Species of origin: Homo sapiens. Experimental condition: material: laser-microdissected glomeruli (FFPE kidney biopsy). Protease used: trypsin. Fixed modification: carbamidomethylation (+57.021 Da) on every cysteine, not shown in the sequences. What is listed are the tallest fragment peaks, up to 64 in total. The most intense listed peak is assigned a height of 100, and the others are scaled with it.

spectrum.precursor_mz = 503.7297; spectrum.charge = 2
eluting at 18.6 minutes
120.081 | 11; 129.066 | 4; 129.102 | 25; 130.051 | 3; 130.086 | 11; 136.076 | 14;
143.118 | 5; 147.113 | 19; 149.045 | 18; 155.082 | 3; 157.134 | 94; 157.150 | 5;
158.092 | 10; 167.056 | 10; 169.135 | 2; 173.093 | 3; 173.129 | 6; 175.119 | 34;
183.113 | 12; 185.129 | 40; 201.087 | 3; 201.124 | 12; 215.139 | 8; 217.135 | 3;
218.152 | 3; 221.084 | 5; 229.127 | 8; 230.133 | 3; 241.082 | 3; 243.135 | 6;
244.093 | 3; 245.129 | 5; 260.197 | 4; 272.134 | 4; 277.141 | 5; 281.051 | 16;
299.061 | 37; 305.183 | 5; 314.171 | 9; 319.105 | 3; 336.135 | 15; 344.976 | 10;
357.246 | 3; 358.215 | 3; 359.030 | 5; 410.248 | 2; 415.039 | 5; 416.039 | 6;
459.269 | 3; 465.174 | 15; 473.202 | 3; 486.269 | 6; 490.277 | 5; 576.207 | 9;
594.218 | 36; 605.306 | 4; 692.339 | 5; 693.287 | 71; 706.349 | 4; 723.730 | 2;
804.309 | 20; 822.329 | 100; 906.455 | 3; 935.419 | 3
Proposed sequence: no confident match
Measured neutral mass: 1005.445 Da